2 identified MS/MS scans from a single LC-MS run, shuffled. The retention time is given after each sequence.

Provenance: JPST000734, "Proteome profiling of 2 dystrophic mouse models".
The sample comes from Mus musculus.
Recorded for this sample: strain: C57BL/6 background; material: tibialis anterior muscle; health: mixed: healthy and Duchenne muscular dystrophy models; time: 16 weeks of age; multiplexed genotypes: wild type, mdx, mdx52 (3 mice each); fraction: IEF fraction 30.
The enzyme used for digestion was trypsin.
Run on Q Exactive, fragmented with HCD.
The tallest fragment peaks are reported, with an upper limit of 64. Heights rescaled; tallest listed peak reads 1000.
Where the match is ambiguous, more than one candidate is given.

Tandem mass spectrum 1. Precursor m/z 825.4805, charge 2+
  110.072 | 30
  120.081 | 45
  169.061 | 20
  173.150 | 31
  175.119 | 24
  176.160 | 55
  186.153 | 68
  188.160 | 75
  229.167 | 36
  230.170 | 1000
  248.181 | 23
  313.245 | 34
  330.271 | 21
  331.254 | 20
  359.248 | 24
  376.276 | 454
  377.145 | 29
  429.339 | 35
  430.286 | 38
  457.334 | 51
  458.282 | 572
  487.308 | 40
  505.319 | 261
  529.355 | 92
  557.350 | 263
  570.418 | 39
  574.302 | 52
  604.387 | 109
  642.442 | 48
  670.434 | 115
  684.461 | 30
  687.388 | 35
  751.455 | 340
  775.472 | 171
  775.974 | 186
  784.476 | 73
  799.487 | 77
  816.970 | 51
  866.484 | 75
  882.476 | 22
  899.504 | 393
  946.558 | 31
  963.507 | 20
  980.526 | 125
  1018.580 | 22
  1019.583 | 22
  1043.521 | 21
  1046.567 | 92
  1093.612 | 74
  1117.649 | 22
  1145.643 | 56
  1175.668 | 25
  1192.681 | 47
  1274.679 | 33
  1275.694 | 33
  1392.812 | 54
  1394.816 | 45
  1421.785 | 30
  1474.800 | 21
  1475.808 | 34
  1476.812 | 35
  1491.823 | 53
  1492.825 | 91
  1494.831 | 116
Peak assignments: 120.081 [imm. F] | 230.170 [tag ion] | 359.248 [y1-17] | 376.276 [y1] | 377.145 [int NDF] | 430.286 [a1] | 458.282 [b1] | 487.308 [y2-18] | 505.319 [y2] | 529.355 [a2] | 557.350 [b2] | 604.387 [y3] | 642.442 [a3] | 670.434 [b3] | 751.455 [y4] | 784.476 [b4] | 816.970 [prec-17^2] | 866.484 [y5] | 882.476 [b5-17] | 899.504 [b5] | 963.507 [y6-17] | 980.526 [y6] | 1018.580 [a6] | 1019.583 [a6+i] | 1046.567 [b6] | 1093.612 [y7] | 1117.649 [a7] | 1145.643 [b7] | 1192.681 [y8] | 1274.679 [b8]
Suggested sequence: [TMT6plex]-K[Succinyl]VINDFVEK[TMT6plex], probable
Recorded at 50.1 min

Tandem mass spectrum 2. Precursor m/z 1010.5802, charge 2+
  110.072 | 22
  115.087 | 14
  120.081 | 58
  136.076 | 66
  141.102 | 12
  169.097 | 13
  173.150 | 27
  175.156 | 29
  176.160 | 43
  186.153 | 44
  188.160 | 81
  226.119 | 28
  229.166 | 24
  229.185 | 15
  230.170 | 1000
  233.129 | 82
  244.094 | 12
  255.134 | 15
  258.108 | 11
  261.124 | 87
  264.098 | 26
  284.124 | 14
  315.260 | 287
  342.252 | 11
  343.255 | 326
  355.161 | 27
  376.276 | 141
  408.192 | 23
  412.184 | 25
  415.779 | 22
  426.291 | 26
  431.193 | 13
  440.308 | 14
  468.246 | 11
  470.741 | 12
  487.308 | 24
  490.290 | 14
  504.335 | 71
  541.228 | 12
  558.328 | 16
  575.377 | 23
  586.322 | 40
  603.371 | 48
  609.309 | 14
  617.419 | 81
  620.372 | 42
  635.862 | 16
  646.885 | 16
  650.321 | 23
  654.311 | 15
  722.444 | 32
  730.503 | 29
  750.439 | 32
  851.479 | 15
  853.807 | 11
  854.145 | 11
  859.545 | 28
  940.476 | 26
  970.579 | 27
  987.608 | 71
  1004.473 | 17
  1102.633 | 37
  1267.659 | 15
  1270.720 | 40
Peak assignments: 120.081 [imm. F] | 136.076 [imm. Y] | 141.102 [int PA-28] | 169.097 [int PA] | 230.170 [tag ion] | 233.129 [int PY-28] | 244.094 [int N[Deamidated]Q] | 258.108 [int QE] | 261.124 [int PY] | 284.124 [int PAN[Deamidated]] | 315.260 [a1] | 343.255 [b1] | 376.276 [y1] | 408.192 [int PYF] | 412.184 [int PAN[Deamidated]Q] | 431.193 [int FPAN[Deamidated]] | 440.308 [b2] | 487.308 [y2-17] | 504.335 [y2] | 541.228 [int PAN[Deamidated]QE] | 575.377 [a3] | 603.371 [b3] | 617.419 [y3] | 635.862 [y9^2] | 654.311 [int PAN[Deamidated]QEI] | 722.444 [a4] | 730.503 [y4] | 750.439 [b4] | 859.545 [y5] | 970.579 [y6-17] | 987.608 [y6] | 1102.633 [y7] | 1270.720 [y9]
Suggested sequence: [TMT6plex]-IPYFPAN[Deamidated]QEILQK[TMT6plex], secure
Recorded at 57.4 min